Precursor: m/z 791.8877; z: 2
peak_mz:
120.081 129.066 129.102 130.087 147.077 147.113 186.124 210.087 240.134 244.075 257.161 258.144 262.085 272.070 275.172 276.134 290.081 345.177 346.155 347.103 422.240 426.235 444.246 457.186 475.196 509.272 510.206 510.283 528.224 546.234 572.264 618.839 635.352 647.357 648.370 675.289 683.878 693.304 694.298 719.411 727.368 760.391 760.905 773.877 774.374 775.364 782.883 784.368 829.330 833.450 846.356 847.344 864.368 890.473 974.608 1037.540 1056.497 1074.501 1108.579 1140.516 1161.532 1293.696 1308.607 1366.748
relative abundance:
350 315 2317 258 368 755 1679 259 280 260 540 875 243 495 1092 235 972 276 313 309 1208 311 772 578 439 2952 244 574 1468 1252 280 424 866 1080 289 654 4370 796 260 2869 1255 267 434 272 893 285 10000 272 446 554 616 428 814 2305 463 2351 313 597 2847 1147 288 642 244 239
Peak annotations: 120.081 -> imm F; 129.102 -> y(1)-H2O; 130.087 -> y(1)-NH3; 147.113 -> y(1); 186.124 -> int(GK); 257.161 -> y(2)-H2O; 258.144 -> y(2)-NH3; 262.085 -> a(2); 272.070 -> b(2)-H2O; 275.172 -> y(2); 276.134 -> int(FQ); 290.081 -> b(2); 346.155 -> int(C[Carbamidomethyl]GK); 347.103 -> b(3); 422.240 -> y(3); 457.186 -> b(4)-H2O; 475.196 -> b(4); 509.272 -> y(4); 528.224 -> b(5)-H2O; 546.234 -> b(5); 572.264 -> b(11)-H2O++; 618.839 -> y(11)++; 647.357 -> y(12)++; 675.289 -> b(6)-H2O; 693.304 -> b(6); 719.411 -> y(6); 727.368 -> y(13)++; 782.883 -> precursor-H2O++; 833.450 -> y(7); 846.356 -> b(8)-H2O; 847.344 -> b(8)-NH3; 864.368 -> b(8); 890.473 -> y(8); 1037.540 -> y(9); 1056.497 -> b(10)-H2O; 1074.501 -> b(10); 1108.579 -> y(10); 1161.532 -> b(11); 1293.696 -> y(12); 1308.607 -> b(12)
Assignment: EC[Carbamidomethyl]GKAFGNPISFQK
Match confidence: 99%
Mods: carbamidomethylation on C2
Mass error: -0.1 ppm
Stretches of unproven order: P9-I10

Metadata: Experimental condition: run type: standard. Fragmentation: HCD. The sample consists of synthetic peptides.